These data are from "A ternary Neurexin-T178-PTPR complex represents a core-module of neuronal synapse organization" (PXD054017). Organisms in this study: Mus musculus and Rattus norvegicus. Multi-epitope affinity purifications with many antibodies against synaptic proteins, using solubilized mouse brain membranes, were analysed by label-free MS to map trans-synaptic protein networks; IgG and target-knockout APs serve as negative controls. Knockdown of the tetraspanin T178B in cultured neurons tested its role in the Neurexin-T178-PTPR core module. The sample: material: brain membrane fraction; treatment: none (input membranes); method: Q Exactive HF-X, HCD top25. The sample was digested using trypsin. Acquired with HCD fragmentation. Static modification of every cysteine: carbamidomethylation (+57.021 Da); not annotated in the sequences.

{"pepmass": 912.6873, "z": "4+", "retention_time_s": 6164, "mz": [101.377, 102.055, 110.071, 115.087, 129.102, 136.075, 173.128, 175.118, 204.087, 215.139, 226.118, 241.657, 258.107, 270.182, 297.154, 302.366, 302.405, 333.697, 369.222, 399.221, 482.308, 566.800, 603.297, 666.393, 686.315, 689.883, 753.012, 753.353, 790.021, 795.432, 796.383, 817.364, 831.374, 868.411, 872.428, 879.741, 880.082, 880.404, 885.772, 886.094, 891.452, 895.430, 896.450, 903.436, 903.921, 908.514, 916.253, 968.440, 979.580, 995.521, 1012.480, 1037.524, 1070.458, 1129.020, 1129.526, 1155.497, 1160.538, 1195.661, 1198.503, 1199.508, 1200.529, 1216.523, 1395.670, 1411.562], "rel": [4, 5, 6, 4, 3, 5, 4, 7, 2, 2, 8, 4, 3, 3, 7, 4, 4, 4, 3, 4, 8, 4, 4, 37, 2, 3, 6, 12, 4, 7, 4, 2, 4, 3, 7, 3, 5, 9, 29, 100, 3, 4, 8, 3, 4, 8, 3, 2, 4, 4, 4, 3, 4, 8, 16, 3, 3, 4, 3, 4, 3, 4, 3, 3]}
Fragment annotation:
mz,ion
175.12,y1
482.31,y4
241.66,y4^2
666.39,y6
333.70,y6^2
795.43,y7
908.51,y8
1395.67,y12
686.32,b6
1216.52,b11
1070.46,b10-17
1198.50,b11-18
1199.51,b11-17
297.15,internal PQA
102.06,imm E
1200.53,b11-17 M+1
Suggested sequence: QISIDESENAELPQAPEAENSTEQELEPSPPLR
Estimated probability: 90%
Mods: none
Calculated mass: 3646.7122 Da
Backbone bonds with an ion: 8 of 32
Protein: Inositol 1,4,5-trisphosphate-gated calcium channel ITPR1 (Itpr1, P11881)
Taxon: Mus musculus